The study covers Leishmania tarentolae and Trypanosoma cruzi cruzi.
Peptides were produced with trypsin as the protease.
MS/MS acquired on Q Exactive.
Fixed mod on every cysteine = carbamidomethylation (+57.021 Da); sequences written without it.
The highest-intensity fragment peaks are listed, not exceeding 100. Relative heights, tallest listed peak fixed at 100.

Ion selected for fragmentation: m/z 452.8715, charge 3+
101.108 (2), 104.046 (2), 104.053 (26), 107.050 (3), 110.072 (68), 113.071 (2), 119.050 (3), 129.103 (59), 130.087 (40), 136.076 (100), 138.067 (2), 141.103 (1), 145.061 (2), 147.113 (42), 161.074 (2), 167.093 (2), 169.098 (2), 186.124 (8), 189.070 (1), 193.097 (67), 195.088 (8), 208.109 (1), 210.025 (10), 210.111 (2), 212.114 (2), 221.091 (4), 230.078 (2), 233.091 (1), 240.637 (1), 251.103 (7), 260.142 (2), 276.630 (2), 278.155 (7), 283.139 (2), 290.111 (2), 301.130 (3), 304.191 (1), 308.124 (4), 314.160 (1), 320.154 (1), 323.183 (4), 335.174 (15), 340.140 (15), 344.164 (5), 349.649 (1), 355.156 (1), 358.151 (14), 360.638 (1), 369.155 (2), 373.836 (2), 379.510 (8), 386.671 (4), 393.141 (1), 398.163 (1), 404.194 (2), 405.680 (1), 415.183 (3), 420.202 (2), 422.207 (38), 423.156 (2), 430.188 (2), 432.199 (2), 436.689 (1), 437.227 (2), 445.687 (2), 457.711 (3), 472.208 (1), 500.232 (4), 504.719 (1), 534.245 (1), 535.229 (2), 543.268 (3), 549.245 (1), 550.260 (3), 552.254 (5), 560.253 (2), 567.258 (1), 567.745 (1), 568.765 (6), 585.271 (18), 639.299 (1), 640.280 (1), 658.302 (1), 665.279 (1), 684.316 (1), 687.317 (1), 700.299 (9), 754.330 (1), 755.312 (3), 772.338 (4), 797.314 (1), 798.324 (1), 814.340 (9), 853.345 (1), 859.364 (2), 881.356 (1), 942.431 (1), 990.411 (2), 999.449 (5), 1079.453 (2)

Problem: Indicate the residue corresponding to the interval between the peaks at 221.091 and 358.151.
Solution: The match is histidine (H): gap 137.060, residue mass 137.059.

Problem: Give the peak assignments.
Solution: 147.113 y1 +K, 278.155 y2 +M, 335.174 y3 +G, 422.207 y4 +S, 585.271 y5 +Y, 700.299 y6 +D, 814.340 y7 +N, 942.431 y8 +K, 999.449 y9 +G, 500.232 y9++, 568.765 y10++ +H, 379.510 y10+++, 221.091 b2 +GY, 358.151 b3 +H, 543.268 b5 +GK, 772.338 b7 +ND, 386.671 b7++, 1079.453 b10 +YSG, 129.103 y1-H2O, 130.087 y1-NH3, 260.142 y2-H2O, 404.194 y4-H2O, 567.258 y5-H2O, 797.314 y7-NH3, 560.253 y10-NH3++, 340.140 b3-H2O, 639.299 b6-H2O, 640.280 b6-NH3, 320.154 b6-H2O++, 754.330 b7-H2O, 755.312 b7-NH3, 193.097 a2, 145.061 SG internal, 161.074 GM-CO internal, 167.093 HG-CO internal, 186.124 GK internal, 189.070 GM internal, 195.088 HG internal, 230.078 ND internal, 233.091 YS-H2O internal, 251.103 YS internal, 301.130 YH internal, 308.124 YSG internal, 323.183 HGK internal, 393.141 NDY internal, 437.227 HGKN internal, 101.108 imm K, 104.053 imm M, 110.072 imm H, 136.076 imm Y, 798.324 y7-NH3 iso1

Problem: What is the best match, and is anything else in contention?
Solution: {"GYHGKNDYSGMK": "99%"}